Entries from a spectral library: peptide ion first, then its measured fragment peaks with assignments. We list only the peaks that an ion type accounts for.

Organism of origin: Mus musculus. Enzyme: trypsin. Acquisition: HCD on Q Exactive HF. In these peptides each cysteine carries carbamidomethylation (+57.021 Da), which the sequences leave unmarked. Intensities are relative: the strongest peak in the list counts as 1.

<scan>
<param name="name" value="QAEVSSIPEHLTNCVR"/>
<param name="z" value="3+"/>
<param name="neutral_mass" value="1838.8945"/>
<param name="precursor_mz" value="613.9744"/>
<mz>172.108 173.129 175.119 182.093 183.077 183.113 200.103 201.124 227.103 229.118 251.151 311.135 312.119 329.146 364.163 410.204 411.186 441.225 450.230 530.758 548.261 554.273 563.278 584.268 607.969 619.820 649.310 697.352 706.852 756.386 762.394 899.453 923.446 1125.549</mz>
<intensity>0.17 0.09 0.11 0.14 0.18 0.11 0.14 0.08 0.08 0.05 0.06 0.12 0.23 0.12 0.12 0.08 0.07 0.07 0.36 0.10 0.11 0.08 1.00 0.11 0.23 0.09 0.46 0.09 0.30 0.07 0.43 0.25 0.11 0.79</intensity>
<label>"a2+" "SI-CO internal" "y1+" "b2-H2O+" "b2-NH3+" "SI-H2O internal" "b2+" "SI internal" "PE internal" "EV internal" "HL internal" "b3-H2O+" "b3-NH3+" "b3+" "PEH internal" "b4-H2O+" "b4-NH3+" "y7-H2O++" "y7++" "b10-H2O++" "y4+" "y9-H2O++" "y9++" "b6-H2O+" "precursor-H2O+++" "y10++" "y5+" "b7-H2O+" "y12++" "y13++" "y6+" "y7+" "b9-H2O+" "y9+"</label>
</scan>
Posterior probability: 0.99

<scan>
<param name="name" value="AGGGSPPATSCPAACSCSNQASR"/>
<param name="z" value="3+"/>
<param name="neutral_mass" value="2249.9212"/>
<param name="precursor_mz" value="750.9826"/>
<mz>141.102 169.097 232.075 240.134 262.151 266.150 312.130 330.142 333.188 409.183 575.291 654.775 662.322 678.320 696.327 822.353 891.371 909.385 925.383 943.397 961.403 1069.417 1140.457 1182.522 1308.544</mz>
<intensity>0.08 0.24 0.13 0.13 0.14 0.19 0.28 0.22 0.27 0.13 0.14 0.22 0.51 0.11 0.19 0.44 0.12 0.88 0.29 0.48 0.56 1.00 0.46 0.17 0.39</intensity>
<label>"PA-CO internal" "PA internal" "AC internal" "PAA internal" "y2+" "PPA internal" "b5-H2O+" "b5+" "y3+" "b6-H2O+" "y5+" "y12++" "y6+" "b9-H2O+" "b9+" "y7+" "y8-H2O+" "y8+" "b11-H2O+" "b11+" "y18++" "y9+" "y10+" "b14+" "y12+"</label>
</scan>
Posterior probability: 0.99

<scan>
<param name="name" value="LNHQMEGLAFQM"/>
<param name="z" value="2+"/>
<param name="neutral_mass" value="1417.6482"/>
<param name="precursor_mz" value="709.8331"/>
<mz>150.058 260.107 261.091 278.117 408.159 493.249 562.270 624.298 753.337 810.359 895.449 906.409 923.438 976.461 977.446 994.478 1124.528 1141.541</mz>
<intensity>0.17 0.75 0.53 0.36 0.27 0.21 0.11 0.20 0.18 0.49 0.32 0.16 0.69 0.14 0.18 1.00 0.11 0.17</intensity>
<label>"y1+" "y2-H2O+" "y2-NH3+" "y2+" "y3-NH3+" "b4+" "b10-H2O++" "b5+" "b6+" "b7+" "a8+" "b8-NH3+" "b8+" "b9-H2O+" "b9-NH3+" "b9+" "b10-NH3+" "b10+"</label>
</scan>
Posterior probability: 0.99

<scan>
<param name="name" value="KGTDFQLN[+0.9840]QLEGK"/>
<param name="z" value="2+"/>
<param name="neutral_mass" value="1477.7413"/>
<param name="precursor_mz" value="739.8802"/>
<mz>147.113 186.124 204.134 315.167 333.176 402.199 446.263 557.293 574.319 660.299 677.329 689.347 731.369 790.409 802.430 877.438 905.435 1005.496 1033.493 1077.556 1350.653</mz>
<intensity>0.37 0.26 1.00 0.28 0.37 0.27 0.29 0.37 0.48 0.21 0.21 0.60 0.45 0.21 0.22 0.39 0.41 0.29 0.33 0.22 0.31</intensity>
<label>"y1+" "b2+" "y2+" "y3-H2O+" "y3+" "b4+" "y4+" "y5-NH3+" "y5+" "b6-NH3+" "b6+" "y6+" "precursor-NH3++" "b7+" "y7+" "a8+" "b8+" "a9+" "b9+" "y9+" "y12+"</label>
</scan>
Posterior probability: 0.99